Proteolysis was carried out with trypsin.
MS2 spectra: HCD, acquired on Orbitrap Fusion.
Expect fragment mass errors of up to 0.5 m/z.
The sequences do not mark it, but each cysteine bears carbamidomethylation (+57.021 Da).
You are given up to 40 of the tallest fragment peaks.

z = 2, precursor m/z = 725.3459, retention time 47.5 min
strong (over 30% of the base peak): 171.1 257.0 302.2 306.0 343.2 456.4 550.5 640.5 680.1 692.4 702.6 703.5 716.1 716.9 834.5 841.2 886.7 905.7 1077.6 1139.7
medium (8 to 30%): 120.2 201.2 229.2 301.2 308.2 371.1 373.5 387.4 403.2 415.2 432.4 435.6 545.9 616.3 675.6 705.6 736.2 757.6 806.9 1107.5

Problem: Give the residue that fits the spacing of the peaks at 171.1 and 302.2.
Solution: Taking the difference yields 131.1, in agreement with methionine (M), residue mass 131.0.

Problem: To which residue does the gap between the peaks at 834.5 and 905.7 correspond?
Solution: The gap amounts to 71.2; the matching residue is alanine (A) at residue mass 71.0.

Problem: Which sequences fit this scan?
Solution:
- AVMAGDAESGVGVMR (99%)

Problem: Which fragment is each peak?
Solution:
ion	m/z
y8	834.5
precursor-H2O^2+	716.1
y11	1077.6
b2	171.1
y13^2+	640.5
b3	302.2
y9	905.7
y2	306.0
b7	616.3
y7	705.6
y3-H2O	387.4